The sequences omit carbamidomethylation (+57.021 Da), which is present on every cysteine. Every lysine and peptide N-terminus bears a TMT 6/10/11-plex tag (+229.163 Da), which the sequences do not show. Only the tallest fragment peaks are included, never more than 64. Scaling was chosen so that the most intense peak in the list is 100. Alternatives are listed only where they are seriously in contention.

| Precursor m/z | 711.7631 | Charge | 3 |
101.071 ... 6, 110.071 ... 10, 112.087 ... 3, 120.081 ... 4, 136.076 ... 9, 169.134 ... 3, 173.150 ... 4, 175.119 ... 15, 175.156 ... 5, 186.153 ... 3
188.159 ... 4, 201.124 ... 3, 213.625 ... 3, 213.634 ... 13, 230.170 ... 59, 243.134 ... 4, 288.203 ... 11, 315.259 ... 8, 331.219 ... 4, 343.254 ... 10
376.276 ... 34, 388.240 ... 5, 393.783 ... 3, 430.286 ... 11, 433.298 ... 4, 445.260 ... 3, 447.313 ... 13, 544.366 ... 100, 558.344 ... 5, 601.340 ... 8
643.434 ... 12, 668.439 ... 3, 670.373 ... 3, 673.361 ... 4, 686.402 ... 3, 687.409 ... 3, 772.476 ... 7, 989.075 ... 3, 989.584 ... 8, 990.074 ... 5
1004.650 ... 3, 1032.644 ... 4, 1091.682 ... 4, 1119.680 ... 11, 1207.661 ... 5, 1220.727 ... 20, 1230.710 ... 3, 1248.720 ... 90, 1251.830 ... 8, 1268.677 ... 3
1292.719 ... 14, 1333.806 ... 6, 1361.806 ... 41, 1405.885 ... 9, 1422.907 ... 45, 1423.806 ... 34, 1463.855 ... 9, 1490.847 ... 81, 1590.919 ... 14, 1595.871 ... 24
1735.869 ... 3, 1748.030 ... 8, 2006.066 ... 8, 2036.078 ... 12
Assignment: TKLGSSSEIEVPAK, probability 99%
Chemical formula: C86[13C]12H168N19[15N]3O29
Monoisotopic mass: 2132.2661 Da
Share of listed intensity explained: 58%
Bonds covered: 9 of 13
Source protein: MICOS complex subunit MIC27 (APOOL, Q6UXV4)
Protein's organism: Homo sapiens
Assignments: 376.276 (y1 +K); 447.313 (y2 +A); 544.366 (y3 +P); 643.434 (y4 +V); 772.476 (y5 +E); 331.219 (b1 +T); 1032.644 (b6); 1119.680 (b7 +S); 1248.720 (b8 +E); 1361.806 (b9 +I); 1490.847 (b10 +E); 430.286 (y2-NH3); 1230.710 (b8-H2O); 1004.650 (a6); 1091.682 (a7); 1220.727 (a8); 1333.806 (a9); 243.134 (int EI); 230.170 (whole tag)

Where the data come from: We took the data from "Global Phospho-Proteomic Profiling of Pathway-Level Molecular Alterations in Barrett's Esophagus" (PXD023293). The material is from Homo sapiens. Experimental condition: material: esophageal biopsy; multiplexed: Barrett's esophagus, paired adjacent normal and non-Barrett's control biopsies. Enzymatic digestion was performed using trypsin. Instrument used: Q Exactive HF-X. Multiply charged fragments may be listed at their singly charged m/z, since the data were charge-deconvoluted.